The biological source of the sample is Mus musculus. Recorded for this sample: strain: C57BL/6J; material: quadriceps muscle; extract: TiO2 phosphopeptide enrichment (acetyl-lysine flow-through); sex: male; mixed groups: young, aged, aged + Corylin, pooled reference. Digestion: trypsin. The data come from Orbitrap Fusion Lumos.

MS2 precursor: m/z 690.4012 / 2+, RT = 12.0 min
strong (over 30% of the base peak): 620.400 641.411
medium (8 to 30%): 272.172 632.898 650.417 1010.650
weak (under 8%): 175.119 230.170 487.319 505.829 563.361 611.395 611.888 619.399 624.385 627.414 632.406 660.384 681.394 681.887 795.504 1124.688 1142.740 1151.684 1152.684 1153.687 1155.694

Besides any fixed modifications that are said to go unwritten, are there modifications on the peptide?
Yes, the peptide bears a TMT 6/10/11-plex tag on the N-terminus, a TMT 6/10/11-plex tag on K4 and phosphorylation on S5.

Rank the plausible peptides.
* [+229.1629]-TRPK[+229.1629]S[+79.9663]PR, probability 0.98

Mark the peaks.
mz,ion
175.119,y1
230.170,cleaved tag
272.172,y2
487.319,b2
505.829,b5-H3PO4++
641.411,parent-H3PO4++
681.394,parent-H2O++
681.887,parent-NH3++
795.504,y5-H3PO4
1010.650,b5-H3PO4

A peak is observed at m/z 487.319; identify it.
That's b2 at m/z 487.319, in other words the first 2 residues (TR), charge 1+.

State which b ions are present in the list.
b2.

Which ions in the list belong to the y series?
y1 and y2.